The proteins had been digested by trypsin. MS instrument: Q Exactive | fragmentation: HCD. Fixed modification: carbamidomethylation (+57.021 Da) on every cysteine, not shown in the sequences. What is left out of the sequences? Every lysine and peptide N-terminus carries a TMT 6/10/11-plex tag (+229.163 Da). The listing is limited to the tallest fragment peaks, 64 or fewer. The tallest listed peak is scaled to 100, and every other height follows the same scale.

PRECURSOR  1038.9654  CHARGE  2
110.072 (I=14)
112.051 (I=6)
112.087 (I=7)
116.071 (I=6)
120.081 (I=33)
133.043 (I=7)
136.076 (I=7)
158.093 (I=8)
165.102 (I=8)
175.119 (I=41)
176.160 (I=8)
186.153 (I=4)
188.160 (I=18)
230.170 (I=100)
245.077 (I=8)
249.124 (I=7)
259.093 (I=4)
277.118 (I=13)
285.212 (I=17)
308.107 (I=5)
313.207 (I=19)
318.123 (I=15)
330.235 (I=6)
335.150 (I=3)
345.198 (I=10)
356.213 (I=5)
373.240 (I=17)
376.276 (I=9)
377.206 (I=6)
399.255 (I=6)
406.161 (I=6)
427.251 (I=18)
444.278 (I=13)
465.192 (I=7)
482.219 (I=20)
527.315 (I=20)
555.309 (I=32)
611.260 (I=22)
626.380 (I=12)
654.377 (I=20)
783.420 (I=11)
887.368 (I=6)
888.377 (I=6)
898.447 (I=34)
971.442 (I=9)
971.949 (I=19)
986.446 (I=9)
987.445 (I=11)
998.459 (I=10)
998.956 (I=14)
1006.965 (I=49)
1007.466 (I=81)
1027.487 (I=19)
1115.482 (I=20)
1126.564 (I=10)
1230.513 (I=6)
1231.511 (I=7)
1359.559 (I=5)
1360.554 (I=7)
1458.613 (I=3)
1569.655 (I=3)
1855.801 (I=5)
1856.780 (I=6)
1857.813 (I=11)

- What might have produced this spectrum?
  M(+15.99)NQVEDEVFEEFCR
Posterior probability: 0.99

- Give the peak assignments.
  y1 (175.119); y2 (335.150); y3 (482.219); y4 (611.260); y6 (887.368); y7 (986.446); y8 (1115.482); y9 (1230.513); y10 (1359.559); y11 (1458.613); b1 (377.206); y1-NH3 (158.093); y2-NH3 (318.123); y3-NH3 (465.192); y12-NH3 (1569.655); b2-CH4SO (427.251); b3-CH4SO (555.309); b4-CH4SO (654.377); b5-CH4SO (783.420); b6-CH4SO (898.447); b7-CH4SO (1027.487); b8-CH4SO (1126.564); precursor-CH4SO++ (1006.965); internal-FEE (406.161); imm(R-NH3) (112.087); imm(F) (120.081); imm(C(cam)) (133.043); intact tag (230.170); y6 iso1 (888.377); y7 iso1 (987.445); precursor-CH4SO++ iso1 (1007.466); y9 iso1 (1231.511); y10 iso1 (1360.554)

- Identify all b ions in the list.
  b1.

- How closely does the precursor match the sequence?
  m/z calculated: 1038.9638. Resulting error: +1.5 ppm.